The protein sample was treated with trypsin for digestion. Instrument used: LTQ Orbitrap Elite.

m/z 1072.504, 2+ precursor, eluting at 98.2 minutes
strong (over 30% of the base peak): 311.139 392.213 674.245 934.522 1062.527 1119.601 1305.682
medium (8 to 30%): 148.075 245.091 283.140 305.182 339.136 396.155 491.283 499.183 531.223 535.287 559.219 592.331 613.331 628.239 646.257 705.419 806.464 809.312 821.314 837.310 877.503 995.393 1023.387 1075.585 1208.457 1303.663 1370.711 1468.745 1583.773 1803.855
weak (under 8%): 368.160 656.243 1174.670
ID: (+26)-GHYFDYWGQGTTLTVSSAK
Confidence: low
Peak identities: 392.213 (y4), 592.331 (y6), 806.464 (y8), 491.283 (y5), 995.393 (b7), 305.182 (y3), 809.312 (b6), 705.419 (y7), 646.257 (b5)